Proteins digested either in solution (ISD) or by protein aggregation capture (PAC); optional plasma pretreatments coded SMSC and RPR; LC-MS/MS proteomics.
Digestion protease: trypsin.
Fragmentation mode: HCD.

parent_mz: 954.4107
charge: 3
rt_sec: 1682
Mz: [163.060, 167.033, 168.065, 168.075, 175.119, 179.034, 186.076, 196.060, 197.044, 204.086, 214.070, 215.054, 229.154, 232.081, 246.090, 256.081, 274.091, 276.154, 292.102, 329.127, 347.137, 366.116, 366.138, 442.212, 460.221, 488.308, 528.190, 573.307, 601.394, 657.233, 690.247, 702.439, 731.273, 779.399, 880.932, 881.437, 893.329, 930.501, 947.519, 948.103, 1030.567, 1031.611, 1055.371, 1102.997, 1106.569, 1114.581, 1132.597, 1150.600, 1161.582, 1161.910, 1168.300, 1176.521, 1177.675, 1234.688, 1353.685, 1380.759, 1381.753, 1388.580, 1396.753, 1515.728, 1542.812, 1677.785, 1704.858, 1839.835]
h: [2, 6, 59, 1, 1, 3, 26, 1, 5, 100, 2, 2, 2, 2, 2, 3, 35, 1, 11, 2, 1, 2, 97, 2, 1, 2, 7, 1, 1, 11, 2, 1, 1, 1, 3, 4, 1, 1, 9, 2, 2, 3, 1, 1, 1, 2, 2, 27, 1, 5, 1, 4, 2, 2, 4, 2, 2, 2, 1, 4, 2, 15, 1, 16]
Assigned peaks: 204.086 is oxonium HexNAc; 366.138 is oxonium HexHexNAc; 168.065 is oxonium HexNAc-2H2O; 274.091 is oxonium NeuAc-H2O; 1150.600 is Y1; 186.076 is oxonium HexNAc-H2O; 1839.835 is Y5; 1677.785 is Y4; 292.102 is oxonium NeuAc; 657.233 is oxonium HexHexNAcNeuAc; 947.519 is Y0; 528.190 is oxonium Hex2HexNAc; 1515.728 is Y3; 1353.685 is Y2; 442.212 is b4-H2O; 246.090 is b2; 488.308 is y4; 329.127 is b3-H2O; 702.439 is y6; 573.307 is b5; 276.154 is y2; 347.137 is b3; 460.221 is b4; 601.394 is y5
Proposed sequence: N[Glycan:HexNAc4Hex5NeuAc1]MTLLVEK
How sure: probable
Modified residues: an N-glycan of composition HexNAc4Hex5NeuAc1 on N1
Calculated monoisotopic mass: 2860.1928 Da
Precursor error: +6.1 ppm
Share of listed intensity explained: 84%
Bonds covered: 5 of 7
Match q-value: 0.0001
Neutral mass: 2860.210 Da